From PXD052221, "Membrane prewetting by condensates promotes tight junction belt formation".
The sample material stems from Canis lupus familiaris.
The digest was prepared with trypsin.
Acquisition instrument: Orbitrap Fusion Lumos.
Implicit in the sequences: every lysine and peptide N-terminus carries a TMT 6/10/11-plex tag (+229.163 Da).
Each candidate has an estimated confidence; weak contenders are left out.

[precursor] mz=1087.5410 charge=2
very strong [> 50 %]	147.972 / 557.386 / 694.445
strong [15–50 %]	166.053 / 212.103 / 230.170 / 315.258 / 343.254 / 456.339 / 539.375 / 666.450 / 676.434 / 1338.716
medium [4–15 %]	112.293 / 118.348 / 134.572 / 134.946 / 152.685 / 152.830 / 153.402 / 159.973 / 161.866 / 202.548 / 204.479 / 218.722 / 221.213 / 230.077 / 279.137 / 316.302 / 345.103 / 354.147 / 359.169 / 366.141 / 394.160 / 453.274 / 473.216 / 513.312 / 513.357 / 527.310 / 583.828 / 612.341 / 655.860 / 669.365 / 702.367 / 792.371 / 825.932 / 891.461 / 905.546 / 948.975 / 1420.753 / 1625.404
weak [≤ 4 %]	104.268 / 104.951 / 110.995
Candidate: IITHPNFNGNTLDNDIM[Oxidation] (confident)
Modifications: oxidation on M17
Chemical formula: C91[13C]4H149N24[15N]O31S
Share of listed intensity explained: 60%
Taxon: Sus scrofa
Neutral mass: 2173.067 Da
Specificity: one end was not made by the enzyme
Residues the ladder does not order: P5-N6, F7-N8, T11-N14
Ion assignments: b4 (694.445); b3 (557.386); b1 (343.254); a4 (666.450); b2 (456.339); whole tag (230.170); b3-H2O (539.375); b4-H2O (676.434); y1 (166.053); int PN (212.103); a1 (315.258); int DND (345.103); b11-H2O (1420.753); b9^2+ (612.341); int PNFN (473.216); b8^2+ (583.828); int DN (230.077); b10^2+ (669.365); y2 (279.137); b6 (905.546); int PNF (359.169); y3 (394.160)